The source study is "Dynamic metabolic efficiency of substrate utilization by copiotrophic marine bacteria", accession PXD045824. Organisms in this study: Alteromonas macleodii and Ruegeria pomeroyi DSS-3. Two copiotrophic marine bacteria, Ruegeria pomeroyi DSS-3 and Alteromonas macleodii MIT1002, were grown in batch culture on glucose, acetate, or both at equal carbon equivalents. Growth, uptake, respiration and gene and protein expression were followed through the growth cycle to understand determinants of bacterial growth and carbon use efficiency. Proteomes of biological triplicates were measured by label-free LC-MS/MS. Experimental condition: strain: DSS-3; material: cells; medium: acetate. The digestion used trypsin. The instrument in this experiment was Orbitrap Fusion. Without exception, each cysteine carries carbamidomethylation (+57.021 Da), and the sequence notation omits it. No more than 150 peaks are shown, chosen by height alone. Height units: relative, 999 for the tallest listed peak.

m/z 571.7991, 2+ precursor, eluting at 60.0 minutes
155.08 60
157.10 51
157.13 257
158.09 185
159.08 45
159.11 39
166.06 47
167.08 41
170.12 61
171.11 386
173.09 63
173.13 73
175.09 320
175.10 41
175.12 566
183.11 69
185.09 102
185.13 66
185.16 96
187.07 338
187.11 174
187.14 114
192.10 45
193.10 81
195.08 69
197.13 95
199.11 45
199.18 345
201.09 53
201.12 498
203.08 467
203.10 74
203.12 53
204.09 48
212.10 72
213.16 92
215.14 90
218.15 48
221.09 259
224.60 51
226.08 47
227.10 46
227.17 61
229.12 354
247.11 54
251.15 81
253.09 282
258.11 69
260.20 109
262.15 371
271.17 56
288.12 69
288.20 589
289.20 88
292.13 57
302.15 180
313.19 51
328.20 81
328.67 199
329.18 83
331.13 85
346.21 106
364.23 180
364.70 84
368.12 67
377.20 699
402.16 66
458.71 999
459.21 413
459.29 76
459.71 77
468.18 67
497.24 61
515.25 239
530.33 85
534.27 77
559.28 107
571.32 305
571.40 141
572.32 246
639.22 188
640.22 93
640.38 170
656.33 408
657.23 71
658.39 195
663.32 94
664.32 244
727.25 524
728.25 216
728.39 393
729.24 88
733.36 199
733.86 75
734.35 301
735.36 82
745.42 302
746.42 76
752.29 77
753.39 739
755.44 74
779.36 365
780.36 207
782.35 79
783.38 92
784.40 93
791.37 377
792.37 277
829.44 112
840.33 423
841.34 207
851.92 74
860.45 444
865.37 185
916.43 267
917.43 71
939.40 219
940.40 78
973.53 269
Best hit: LLHDDGMTIK [0.99]
Precursor error: +3.1 ppm; Backbone bonds with an ion: 5 of 9; Protein: Transcriptional regulator, MerR family (SPO2496, Q5LQJ3); Protein's organism: Ruegeria pomeroyi; Precursor neutral mass: 1141.584 Da; Residues whose order the peaks leave open: D4-M7, I9-K10
Interpreted peaks:
260.20	y2
779.36	y7
458.71	y8++
515.25	y9++
227.17	b2
364.23	b3
782.35	b7
199.18	a2
459.21	y8++ iso1
459.71	y8++ iso2
780.36	y7 iso1
Probable co-eluting peptide: VAIDSGAAIQAK, 2+, precursor 572.32. Ions: b2 171.11, y2 218.15, y4 459.29, y5 530.33, y7 658.39, y8 745.42, y9 860.45, y10 973.53